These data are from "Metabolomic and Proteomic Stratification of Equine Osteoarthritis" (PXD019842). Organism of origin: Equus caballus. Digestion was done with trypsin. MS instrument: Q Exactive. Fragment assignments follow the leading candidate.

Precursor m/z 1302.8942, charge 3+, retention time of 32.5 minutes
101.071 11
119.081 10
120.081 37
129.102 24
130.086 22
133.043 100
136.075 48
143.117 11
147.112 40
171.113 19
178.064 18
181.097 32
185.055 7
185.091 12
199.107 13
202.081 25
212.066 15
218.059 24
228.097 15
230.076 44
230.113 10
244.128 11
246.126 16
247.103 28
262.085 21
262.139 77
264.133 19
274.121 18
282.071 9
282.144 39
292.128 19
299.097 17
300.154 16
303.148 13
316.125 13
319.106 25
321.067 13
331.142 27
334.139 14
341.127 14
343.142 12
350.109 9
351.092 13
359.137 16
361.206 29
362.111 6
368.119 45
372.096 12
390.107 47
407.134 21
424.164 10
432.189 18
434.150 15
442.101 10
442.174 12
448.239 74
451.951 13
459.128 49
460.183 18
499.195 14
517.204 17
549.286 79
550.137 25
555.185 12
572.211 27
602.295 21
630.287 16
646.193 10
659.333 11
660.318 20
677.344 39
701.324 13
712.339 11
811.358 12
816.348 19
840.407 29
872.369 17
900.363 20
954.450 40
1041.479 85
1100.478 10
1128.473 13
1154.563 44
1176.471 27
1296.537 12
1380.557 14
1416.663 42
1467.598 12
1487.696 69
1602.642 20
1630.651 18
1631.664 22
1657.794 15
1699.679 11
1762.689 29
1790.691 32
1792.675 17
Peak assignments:
ion	m/z
y1 +K	147.112
y2 +D	262.139
y3 +V	361.206
y4 +S	448.239
y5 +T	549.286
y6 +Q	677.344
y7 +Y	840.407
y8 +N	954.450
y9 +S	1041.479
y10 +L	1154.563
y12 +DF	1416.663
y13 +A	1487.696
y15 +GI	1657.794
b2 +DN	230.076
b3 +C[Carbamidomethyl]	390.107
b4 +C[Carbamidomethyl]	550.137
b9	1176.471
b11 +FG	1380.557
b12 +S	1467.598
b13 +Y	1630.651
b14 +C[Carbamidomethyl]	1790.691
y1-H2O	129.102
y1-NH3	130.086
y2-H2O	244.128
y6-H2O	659.333
y6-NH3	660.318
b2-H2O	212.066
b3-H2O	372.096
b5-NH3	646.193
a2	202.081
a3	362.111
a14	1762.689
internal-GI-CO	143.117
internal-GI	171.113
internal-PT-H2O	181.097
internal-PT	199.107
internal-C[Carbamidomethyl]G	218.059
internal-QT	230.113
internal-C[Carbamidomethyl]I-CO	246.126
internal-TC[Carbamidomethyl]	262.085
internal-YQ-CO	264.133
internal-C[Carbamidomethyl]I	274.121
internal-PTT-H2O	282.144
internal-YQ	292.128
internal-PTT	300.154
internal-TC[Carbamidomethyl]G	319.106
internal-C[Carbamidomethyl]C[Carbamidomethyl]	321.067
internal-C[Carbamidomethyl]GI	331.142
internal-ADF	334.139
internal-C[Carbamidomethyl]PT-H2O	341.127
internal-C[Carbamidomethyl]PT	359.137
internal-TC[Carbamidomethyl]GI	432.189
internal-C[Carbamidomethyl]C[Carbamidomethyl]I	434.150
internal-C[Carbamidomethyl]PTT	460.183
internal-PTTC[Carbamidomethyl]G	517.204
internal-PTTC[Carbamidomethyl]GI	630.287
imm(Q)	101.071
imm(F)	120.081
imm(C(cam))	133.043
imm(Y)	136.075
b13 13C	1631.664
Interpretation: DNC[Carbamidomethyl]C[Carbamidomethyl]ILDERFGSYC[Carbamidomethyl]PTTC[Carbamidomethyl]GIADFLSNYQTSVDK (confidence 99%)
Modified residues: carbamidomethylation on C3, carbamidomethylation on C4, carbamidomethylation on C14 and carbamidomethylation on C18
Calculated mass: 3905.6641 Da
Precursor error: -0.9 ppm
Cleavages seen: 21 of 32
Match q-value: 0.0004